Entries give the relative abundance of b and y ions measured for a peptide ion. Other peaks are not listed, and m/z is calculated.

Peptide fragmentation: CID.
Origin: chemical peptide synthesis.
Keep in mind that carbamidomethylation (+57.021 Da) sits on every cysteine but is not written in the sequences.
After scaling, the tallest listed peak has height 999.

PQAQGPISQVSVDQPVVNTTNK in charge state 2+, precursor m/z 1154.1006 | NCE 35
<peaks>
* 362.203 [35] <y3>
* 425.214 [88] <b4>
* 463.251 [83] <y4>
* 482.236 [38] <b5>
* 577.294 [312] <y5>
* 579.289 [17] <b6>
* 651.338 [12] <y12^2>
* 676.362 [320] <y6>
* 692.373 [153] <b7>
* 700.873 [3] <y13^2>
* 775.431 [38] <y7>
* 779.405 [63] <b8>
* 808.418 [11] <y15^2>
* 864.960 [5] <y16^2>
* 872.484 [913] <y8>
* 907.463 [137] <b9>
* 913.486 [32] <y17^2>
* 941.997 [24] <y18^2>
* 1000.542 [485] <y9>
* 1006.532 [493] <b10>
* 1041.545 [160] <y20^2>
* 1093.564 [91] <b11>
* 1105.574 [20] <y21^2>
* 1115.569 [716] <y10>
* 1192.632 [178] <b12>
* 1214.638 [215] <y11>
* 1301.670 [999] <y12>
* 1307.659 [753] <b13>
* 1400.738 [404] <y13>
* 1435.718 [315] <b14>
* 1528.797 [122] <y14>
* 1532.770 [12] <b15>
* 1615.829 [478] <y15>
* 1631.839 [144] <b16>
* 1728.913 [13] <y16>
* 1730.907 [196] <b17>
* 1825.965 [192] <y17>
* 1844.950 [55] <b18>
* 1882.987 [274] <y18>
* 1945.998 [26] <b19>
</peaks>

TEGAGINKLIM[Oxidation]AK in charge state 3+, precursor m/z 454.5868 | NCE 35
<peaks>
* 147.113 [1] <y1>
* 183.096 [1] <y3^2>
* 218.150 [1] <y2>
* 231.098 [194] <b2>
* 239.638 [2] <y4^2>
* 288.119 [9] <b3>
* 296.180 [10] <y5^2>
* 359.156 [10] <b4>
* 360.228 [7] <y6^2>
* 365.185 [8] <y3>
* 386.203 [3] <b8^2>
* 416.178 [2] <b5>
* 417.249 [14] <y7^2>
* 442.745 [27] <b9^2>
* 473.791 [3] <y8^2>
* 478.269 [29] <y4>
* 499.287 [1] <b10^2>
* 502.302 [57] <y9^2>
* 529.262 [3] <b6>
* 537.821 [48] <y10^2>
* 566.331 [999] <y11^2>
* 591.353 [21] <y5>
* 608.324 [3] <b12^2>
* 630.853 [122] <y12^2>
* 643.305 [5] <b7>
* 719.448 [3] <y6>
* 771.400 [5] <b8>
* 833.491 [2] <y7>
* 884.484 [1] <b9>
* 946.575 [1] <y8>
* 1003.597 [1] <y9>
</peaks>

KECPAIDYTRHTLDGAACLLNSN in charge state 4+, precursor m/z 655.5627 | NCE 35
<peaks>
* 220.093 [42] <y2>
* 258.118 [6] <b4^2>
* 258.145 [6] <b2>
* 293.636 [2] <b5^2>
* 334.136 [59] <y3>
* 350.178 [8] <b6^2>
* 407.692 [7] <b7^2>
* 412.201 [20] <b10^3>
* 418.175 [39] <b3>
* 447.220 [25] <y4>
* 457.887 [20] <b11^3>
* 489.223 [7] <b8^2>
* 491.570 [20] <b12^3>
* 514.588 [22] <y14^3>
* 515.228 [18] <b4>
* 529.265 [88] <b13^3>
* 539.747 [13] <b9^2>
* 548.270 [8] <y15^3>
* 560.304 [27] <y5>
* 567.607 [153] <b14^3>
* 586.265 [42] <b5>
* 586.614 [42] <b15^3>
* 602.625 [30] <y16^3>
* 610.293 [159] <b16^3>
* 633.972 [258] <b17^3>
* 686.327 [27] <b11^2>
* 687.316 [232] <b18^3>
* 693.328 [15] <y13^2>
* 699.349 [29] <b6>
* 702.341 [121] <y19^3>
* 720.334 [45] <y6>
* 725.010 [665] <b19^3>
* 734.692 [20] <y20^3>
* 736.851 [21] <b12^2>
* 762.705 [453] <b20^3>
* 771.378 [11] <y14^2>
* 788.035 [40] <y21^3>
* 791.372 [29] <y7>
* 793.393 [225] <b13^2>
* 814.376 [48] <b7>
* 829.730 [999] <b22^3>
* 850.907 [30] <b14^2>
* 862.409 [29] <y8>
* 879.417 [20] <b15^2>
* 903.434 [10] <y16^2>
* 914.936 [28] <b16^2>
* 919.430 [10] <y9>
* 950.455 [31] <b17^2>
* 960.947 [3] <y17^2>
* 977.440 [3] <b8>
* 1017.489 [24] <y18^2>
* 1030.470 [30] <b18^2>
* 1034.457 [5] <y10>
* 1078.487 [5] <b9>
* 1087.012 [61] <b19^2>
* 1101.534 [2] <y20^2>
* 1143.554 [8] <b20^2>
* 1147.541 [1] <y11>
* 1181.549 [6] <y21^2>
* 1200.575 [1] <b21^2>
* 1234.589 [1] <b10>
* 1248.589 [1] <y12>
* 1371.647 [1] <b11>
</peaks>

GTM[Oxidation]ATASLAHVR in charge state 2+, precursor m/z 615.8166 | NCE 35
<peaks>
* 175.119 [27] <y1>
* 274.187 [146] <y2>
* 306.112 [81] <b3>
* 377.149 [107] <b4>
* 377.222 [107] <y7^2>
* 411.246 [515] <y3>
* 427.746 [29] <y8^2>
* 463.264 [47] <y9^2>
* 478.197 [140] <b5>
* 479.227 [21] <b10^2>
* 482.283 [737] <y4>
* 528.761 [42] <b11^2>
* 536.782 [703] <y10^2>
* 549.234 [98] <b6>
* 587.306 [123] <y11^2>
* 595.367 [363] <y5>
* 636.266 [27] <b7>
* 682.399 [881] <y6>
* 749.350 [76] <b8>
* 753.437 [999] <y7>
* 820.387 [70] <b9>
* 854.484 [730] <y8>
* 925.521 [485] <y9>
* 957.446 [184] <b10>
* 1056.514 [194] <b11>
* 1072.557 [24] <y10>
</peaks>

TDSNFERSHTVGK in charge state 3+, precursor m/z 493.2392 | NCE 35
<peaks>
* 147.113 [3] <y1>
* 204.134 [11] <y2>
* 217.082 [91] <b2>
* 271.158 [3] <y5^2>
* 303.203 [8] <y3>
* 304.114 [5] <b3>
* 314.674 [1] <y6^2>
* 392.725 [27] <y7^2>
* 404.250 [26] <y4>
* 418.157 [5] <b4>
* 425.688 [5] <b7^2>
* 457.246 [46] <y8^2>
* 469.204 [9] <b8^2>
* 530.780 [46] <y9^2>
* 537.734 [24] <b9^2>
* 541.309 [5] <y5>
* 565.225 [6] <b5>
* 587.802 [50] <y10^2>
* 588.257 [79] <b10^2>
* 628.341 [18] <y6>
* 631.318 [999] <y11^2>
* 637.792 [17] <b11^2>
* 666.302 [57] <b12^2>
* 688.831 [231] <y12^2>
* 694.268 [22] <b6>
* 784.442 [4] <y7>
* 850.369 [1] <b7>
* 913.485 [1] <y8>
* 937.401 [1] <b8>
* 1060.553 [1] <y9>
* 1074.460 [1] <b9>
* 1174.596 [1] <y10>
* 1175.508 [1] <b10>
</peaks>

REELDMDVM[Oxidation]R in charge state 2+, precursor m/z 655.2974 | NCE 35
<peaks>
* 286.151 [32] <b2>
* 322.154 [14] <y2>
* 322.156 [14] <b5^2>
* 334.149 [2] <y5^2>
* 415.194 [84] <b3>
* 421.223 [443] <y3>
* 445.190 [7] <b7^2>
* 448.204 [1] <y7^2>
* 494.724 [11] <b8^2>
* 528.278 [34] <b4>
* 536.250 [15] <y4>
* 568.242 [10] <b9^2>
* 577.247 [7] <y9^2>
* 643.305 [742] <b5>
* 667.290 [351] <y5>
* 774.345 [34] <b6>
* 782.317 [22] <y6>
* 889.372 [999] <b7>
* 895.401 [69] <y7>
* 988.440 [108] <b8>
* 1024.444 [27] <y8>
* 1135.476 [73] <b9>
* 1153.486 [38] <y9>
</peaks>

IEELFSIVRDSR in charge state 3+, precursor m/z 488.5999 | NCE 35
<peaks>
* 175.119 [2] <y1>
* 189.093 [1] <y3^2>
* 243.134 [129] <b2>
* 262.151 [91] <y2>
* 267.143 [1] <y4^2>
* 316.677 [3] <y5^2>
* 372.177 [30] <b3>
* 373.219 [13] <y6^2>
* 377.178 [2] <y3>
* 416.735 [27] <y7^2>
* 485.261 [1] <b4>
* 490.270 [1] <y8^2>
* 533.279 [1] <y4>
* 544.311 [2] <b9^2>
* 546.812 [124] <y9^2>
* 601.824 [29] <b10^2>
* 611.333 [999] <y10^2>
* 632.329 [6] <b5>
* 632.347 [6] <y5>
* 645.340 [1] <b11^2>
* 675.854 [142] <y11^2>
* 719.361 [10] <b6>
* 745.432 [1] <y6>
* 832.445 [3] <b7>
* 832.464 [3] <y7>
* 931.513 [1] <b8>
* 979.532 [1] <y8>
* 1092.616 [1] <y9>
</peaks>

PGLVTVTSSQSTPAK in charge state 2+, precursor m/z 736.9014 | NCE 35
<peaks>
* 218.150 [3] <y2>
* 268.166 [150] <b3>
* 315.203 [220] <y3>
* 367.234 [222] <b4>
* 416.250 [113] <y4>
* 468.282 [119] <b5>
* 503.264 [67] <y10^2>
* 503.282 [67] <y5>
* 553.788 [5] <y11^2>
* 567.350 [184] <b6>
* 603.322 [7] <y12^2>
* 631.341 [66] <y6>
* 659.864 [10] <y13^2>
* 668.398 [133] <b7>
* 688.375 [11] <y14^2>
* 718.373 [418] <y7>
* 755.430 [31] <b8>
* 805.405 [313] <y8>
* 842.462 [25] <b9>
* 906.453 [999] <y9>
* 970.520 [46] <b10>
* 1005.521 [385] <y10>
* 1057.552 [104] <b11>
* 1106.569 [819] <y11>
* 1158.600 [175] <b12>
* 1205.637 [173] <y12>
* 1255.653 [7] <b13>
* 1318.721 [22] <y13>
* 1326.690 [26] <b14>
* 1375.743 [18] <y14>
</peaks>

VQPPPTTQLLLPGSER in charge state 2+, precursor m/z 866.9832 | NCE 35
<peaks>
* 325.187 [1] <b3>
* 391.194 [1] <y3>
* 422.240 [1] <b4>
* 448.215 [1] <y4>
* 545.268 [47] <y5>
* 607.841 [1] <y11^2>
* 620.340 [1] <b6>
* 656.367 [2] <y12^2>
* 658.352 [12] <y6>
* 704.893 [4] <y13^2>
* 721.388 [2] <b7>
* 753.420 [999] <y14^2>
* 771.436 [4] <y7>
* 817.449 [3] <y15^2>
* 849.446 [20] <b8>
* 884.520 [3] <y8>
* 962.531 [3] <b9>
* 1012.579 [3] <y9>
* 1075.615 [7] <b10>
* 1113.626 [3] <y10>
* 1188.699 [26] <b11>
* 1311.727 [2] <y12>
* 1342.773 [1] <b13>
* 1408.779 [5] <y13>
* 1429.805 [1] <b14>
* 1505.832 [22] <y14>
* 1558.848 [1] <b15>
</peaks>